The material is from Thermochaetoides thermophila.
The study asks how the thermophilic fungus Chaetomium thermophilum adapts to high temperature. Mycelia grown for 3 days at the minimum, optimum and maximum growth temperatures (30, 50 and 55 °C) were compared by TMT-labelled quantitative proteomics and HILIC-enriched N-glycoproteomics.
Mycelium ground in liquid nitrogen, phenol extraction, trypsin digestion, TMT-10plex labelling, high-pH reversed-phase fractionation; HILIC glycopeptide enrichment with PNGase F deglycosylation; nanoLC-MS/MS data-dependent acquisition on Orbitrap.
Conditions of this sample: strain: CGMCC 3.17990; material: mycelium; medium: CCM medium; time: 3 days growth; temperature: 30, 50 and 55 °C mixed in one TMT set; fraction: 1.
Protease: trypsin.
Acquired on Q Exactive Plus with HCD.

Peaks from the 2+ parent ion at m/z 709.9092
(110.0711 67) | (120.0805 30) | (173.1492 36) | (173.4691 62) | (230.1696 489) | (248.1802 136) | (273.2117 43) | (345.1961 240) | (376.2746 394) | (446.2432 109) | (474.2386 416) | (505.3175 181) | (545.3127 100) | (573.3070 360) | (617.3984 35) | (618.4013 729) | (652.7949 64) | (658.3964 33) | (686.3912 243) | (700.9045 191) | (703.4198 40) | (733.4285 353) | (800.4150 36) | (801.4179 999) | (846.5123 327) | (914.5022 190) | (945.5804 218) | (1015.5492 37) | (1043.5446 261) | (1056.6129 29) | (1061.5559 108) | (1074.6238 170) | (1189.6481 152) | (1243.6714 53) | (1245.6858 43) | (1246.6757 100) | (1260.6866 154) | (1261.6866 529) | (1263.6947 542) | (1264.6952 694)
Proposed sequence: [TMT6plex]-DEVLDLEK[TMT6plex]
ID confidence: secure, 99%
Molecular formula: C57[13C]8H109N11[15N]2O21; Calculated mass: 1417.8070 Da; Precursor error: -2.2 ppm; Bond coverage: 7 of 7; Protein: 5-methyltetrahydropteroyltriglutamate--homocysteine S-methyltransferase (CTHT_0023250, G0S4R4); Residues: 593-600; Observed mass: 1417.804 Da; Residues whose order the peaks leave open: none
Annotated peaks: y1 (376.2746), y2 (505.3175), y3 (618.4013), y4 (733.4285), y5 (846.5123), y6 (945.5804), y7 (1074.6238), b1 (345.1961), b2 (474.2386), b3 (573.3070), b4 (686.3912), b5 (801.4179), b6 (914.5022), b7 (1043.5446), y7-18 (1056.6129), a2 (446.2432), a3 (545.3127), a4 (658.3964), a7 (1015.5492), p-18^2 (700.9045), intact tag (230.1696)